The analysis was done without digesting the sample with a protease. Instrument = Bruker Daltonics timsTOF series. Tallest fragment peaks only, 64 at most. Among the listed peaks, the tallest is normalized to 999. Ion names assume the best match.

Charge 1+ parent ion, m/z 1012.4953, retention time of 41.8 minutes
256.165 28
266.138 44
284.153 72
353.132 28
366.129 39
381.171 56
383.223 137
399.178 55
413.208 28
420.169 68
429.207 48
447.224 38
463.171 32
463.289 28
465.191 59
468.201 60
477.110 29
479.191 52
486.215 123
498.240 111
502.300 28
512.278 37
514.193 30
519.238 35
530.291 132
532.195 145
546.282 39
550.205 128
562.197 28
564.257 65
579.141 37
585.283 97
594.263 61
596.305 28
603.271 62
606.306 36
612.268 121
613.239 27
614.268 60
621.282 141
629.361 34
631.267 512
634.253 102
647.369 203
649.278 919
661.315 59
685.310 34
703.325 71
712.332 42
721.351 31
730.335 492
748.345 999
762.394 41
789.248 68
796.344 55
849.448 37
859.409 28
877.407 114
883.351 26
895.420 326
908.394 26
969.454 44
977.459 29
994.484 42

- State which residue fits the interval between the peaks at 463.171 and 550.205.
  A residue mass of 87.032, that of serine (S), matches the observed gap of 87.034.

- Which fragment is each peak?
  284.153 [int PSV] | 366.129 [b3] | 383.223 [int PSVV] | 399.178 [int DPSV] | 463.171 [b4] | 463.289 [y4] | 530.291 [int PSVVF] | 532.195 [b5-H2O] | 550.205 [b5] | 621.282 [a6] | 629.361 [y6-H2O] | 631.267 [b6-H2O] | 647.369 [y6] | 649.278 [b6] | 730.335 [b7-H2O] | 748.345 [b7] | 762.394 [y7] | 849.448 [y8] | 877.407 [b8-H2O] | 895.420 [b8] | 994.484 [prec-H2O]

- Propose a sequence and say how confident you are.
  1. YSDPSVVFV: 99%

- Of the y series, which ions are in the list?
  y4, y6, y7 and y8.

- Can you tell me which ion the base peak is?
  The peak at m/z 748.345 comes from b7, that is, the first 7 residues (YSDPSVV), charge 1+.

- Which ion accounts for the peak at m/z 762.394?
  m/z 762.394 is assigned as y7, that is, the last 7 residues (DPSVVFV), charge 1+.

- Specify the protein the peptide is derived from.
  Phospholipid-transporting ATPase ABCA1 (ABCA1, O95477), residues 712 to 720.